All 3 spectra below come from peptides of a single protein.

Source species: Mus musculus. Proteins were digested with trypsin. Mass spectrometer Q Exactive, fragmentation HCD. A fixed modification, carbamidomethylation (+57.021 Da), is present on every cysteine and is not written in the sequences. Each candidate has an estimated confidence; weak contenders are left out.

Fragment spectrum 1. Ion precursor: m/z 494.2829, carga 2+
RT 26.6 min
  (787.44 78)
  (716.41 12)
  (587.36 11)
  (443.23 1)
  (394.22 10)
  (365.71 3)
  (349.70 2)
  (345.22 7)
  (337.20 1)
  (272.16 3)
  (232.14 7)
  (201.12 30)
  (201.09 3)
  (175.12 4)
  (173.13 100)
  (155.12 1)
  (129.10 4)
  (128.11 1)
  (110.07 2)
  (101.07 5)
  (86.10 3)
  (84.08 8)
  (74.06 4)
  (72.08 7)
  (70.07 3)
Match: TVAEK[GG]LGR [high, 99%]
Assignments: imm(V) = 72.08, a1 = 74.06, imm(L/I) = 86.10, a2 = 173.13, y1 = 175.12, internal AE = 201.09, b2 = 201.12, y2 = 232.14, b3 = 272.16, y3 = 345.22, y5-H2O(2+) = 349.70, y6(2+) = 394.22, internal AEK[GG] = 443.23, y4 = 587.36, y5 = 716.41, y6 = 787.44

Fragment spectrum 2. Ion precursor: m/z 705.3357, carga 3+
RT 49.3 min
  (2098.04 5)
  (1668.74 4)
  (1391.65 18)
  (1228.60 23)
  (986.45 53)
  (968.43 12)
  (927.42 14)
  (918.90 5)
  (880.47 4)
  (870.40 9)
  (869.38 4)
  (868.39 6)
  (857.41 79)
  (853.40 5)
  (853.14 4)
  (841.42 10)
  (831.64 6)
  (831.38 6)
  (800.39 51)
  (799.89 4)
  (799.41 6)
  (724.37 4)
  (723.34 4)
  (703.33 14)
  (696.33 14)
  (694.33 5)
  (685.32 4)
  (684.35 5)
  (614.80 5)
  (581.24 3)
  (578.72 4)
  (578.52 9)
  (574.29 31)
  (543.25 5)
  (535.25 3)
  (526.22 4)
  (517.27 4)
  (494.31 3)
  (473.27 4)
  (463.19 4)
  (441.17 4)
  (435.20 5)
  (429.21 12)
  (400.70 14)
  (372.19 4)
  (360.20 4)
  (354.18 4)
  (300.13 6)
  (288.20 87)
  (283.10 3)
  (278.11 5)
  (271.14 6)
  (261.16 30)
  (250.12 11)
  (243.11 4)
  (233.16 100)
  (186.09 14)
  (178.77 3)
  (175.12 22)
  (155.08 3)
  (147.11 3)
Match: FLGQNYYK[GG]EGPEGNDIR [high, 99%]
Assignments: internal GP = 155.08, y1 = 175.12, internal GQ = 186.09, a2 = 233.16, internal QN = 243.11, internal NY-CO = 250.12, b2 = 261.16, internal NY = 278.11, y2 = 288.20, internal GQN = 300.13, internal K[GG]E-H2O = 354.18, internal K[GG]E = 372.19, y7(2+) = 400.70, y8(2+) = 429.21, internal NYY = 441.17, internal GQNY = 463.19, y4 = 517.27, internal YK[GG]E = 535.25, b5-NH3 = 543.25, y5 = 574.29, y10(2+) = 614.80, y6-H2O = 685.32, y11(2+) = 696.33, y6 = 703.33, b6 = 723.34, y7 = 800.39, y8 = 857.41, b7-H2O = 868.39, b7-NH3 = 869.38, y15-NH3(2+) = 918.90, y15(2+) = 927.42, y9-H2O = 968.43, y9 = 986.45, y10 = 1228.60, y11 = 1391.65

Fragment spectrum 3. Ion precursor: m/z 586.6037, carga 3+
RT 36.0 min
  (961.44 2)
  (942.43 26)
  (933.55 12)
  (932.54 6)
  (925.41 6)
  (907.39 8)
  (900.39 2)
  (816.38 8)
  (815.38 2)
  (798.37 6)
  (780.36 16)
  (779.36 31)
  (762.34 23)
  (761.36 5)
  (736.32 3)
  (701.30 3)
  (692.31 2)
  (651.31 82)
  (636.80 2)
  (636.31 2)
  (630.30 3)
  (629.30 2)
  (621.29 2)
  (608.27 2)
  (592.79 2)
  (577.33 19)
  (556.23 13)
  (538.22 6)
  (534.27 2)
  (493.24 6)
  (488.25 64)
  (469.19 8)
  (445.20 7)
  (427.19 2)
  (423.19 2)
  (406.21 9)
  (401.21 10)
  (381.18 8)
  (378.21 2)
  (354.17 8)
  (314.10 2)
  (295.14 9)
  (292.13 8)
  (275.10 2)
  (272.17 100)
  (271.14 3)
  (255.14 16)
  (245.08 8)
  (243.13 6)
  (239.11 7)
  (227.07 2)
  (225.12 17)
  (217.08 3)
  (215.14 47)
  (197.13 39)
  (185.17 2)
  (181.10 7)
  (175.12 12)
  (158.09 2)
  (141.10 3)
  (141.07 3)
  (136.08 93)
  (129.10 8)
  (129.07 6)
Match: ELEDSK[GG]YQYSEPR [high, 99%]
Assignments: imm(Y) = 136.08, y1-NH3 = 158.09, y1 = 175.12, a2 = 215.14, internal SE = 217.08, b2-H2O = 225.12, internal ED-H2O = 227.07, b2 = 243.13, internal ED = 245.08, y2-NH3 = 255.14, y2 = 272.17, internal YQ = 292.13, b3-H2O = 354.17, internal K[GG]Y-CO = 378.21, y6-H2O(2+) = 381.18, y3 = 401.21, internal K[GG]Y = 406.21, internal DSK[GG]-H2O = 427.19, internal DSK[GG] = 445.20, b4-H2O = 469.19, y4 = 488.25, internal SK[GG]Y = 493.24, internal K[GG]YQ = 534.27, b5-H2O = 556.23, y8(2+) = 592.79, internal DSK[GG]Y = 608.27, y9(2+) = 636.31, y5 = 651.31, y6-H2O = 761.36, y6-NH3 = 762.34, y6 = 779.36, b6-H2O = 798.37, b6 = 816.38, y7-NH3 = 925.41, y7 = 942.43, b7-H2O = 961.44

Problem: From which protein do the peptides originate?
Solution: AMP deaminase 3 (Ampd3, O08739).

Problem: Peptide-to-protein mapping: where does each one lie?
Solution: TVAEKLGR (343-350), ELEDSKYQYSEPR (426-438), FLGQNYYKEGPEGNDIR (713-729).

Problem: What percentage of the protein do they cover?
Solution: 38 of 766 amino acid residues (5%).